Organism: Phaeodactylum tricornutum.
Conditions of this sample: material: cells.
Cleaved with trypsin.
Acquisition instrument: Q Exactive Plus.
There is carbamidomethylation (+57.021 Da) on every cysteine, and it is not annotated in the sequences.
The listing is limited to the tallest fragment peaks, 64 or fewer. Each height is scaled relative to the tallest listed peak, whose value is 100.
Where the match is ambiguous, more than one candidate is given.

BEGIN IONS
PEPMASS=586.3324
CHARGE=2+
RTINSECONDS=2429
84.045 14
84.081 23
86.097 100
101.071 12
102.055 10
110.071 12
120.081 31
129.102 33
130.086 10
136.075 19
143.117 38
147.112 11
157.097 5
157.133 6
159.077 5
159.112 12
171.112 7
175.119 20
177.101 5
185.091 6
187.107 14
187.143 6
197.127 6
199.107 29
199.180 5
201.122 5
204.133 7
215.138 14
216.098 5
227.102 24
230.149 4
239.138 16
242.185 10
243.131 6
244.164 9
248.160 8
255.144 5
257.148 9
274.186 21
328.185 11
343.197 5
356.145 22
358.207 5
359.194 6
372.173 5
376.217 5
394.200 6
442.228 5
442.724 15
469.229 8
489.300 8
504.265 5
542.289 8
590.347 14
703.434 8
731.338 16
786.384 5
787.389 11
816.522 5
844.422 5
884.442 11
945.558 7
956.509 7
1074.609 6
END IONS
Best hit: PEELITLQTK (prob. 99%)
Calculated mass: 1170.6496 Da
Mass error: +0.5 ppm
Matched intensity: 48%
From protein: Uncharacterized protein (PTTT1_LOCUS39300, A0A8J9SEX7)
Location: 136-145
Measured neutral mass: 1170.650 Da
Specificity: one end was not made by the enzyme
Order taken from the database: none
Matched peaks: 147.112 (y1), 248.160 (y2), 376.217 (y3), 489.300 (y4), 590.347 (y5), 703.434 (y6), 816.522 (y7), 945.558 (y8), 1074.609 (y9), 227.102 (b2), 356.145 (b3), 469.229 (b4), 129.102 (y1-H2O), 130.086 (y1-NH3), 230.149 (y2-H2O), 358.207 (y3-H2O), 359.194 (y3-NH3), 199.107 (a2), 343.197 (internal TLQ), 372.173 (internal EEL), 84.045 (immonium E-H2O), 84.081 (immonium K-NH3), 86.097 (immonium L/I), 101.071 (immonium Q), 102.055 (immonium E)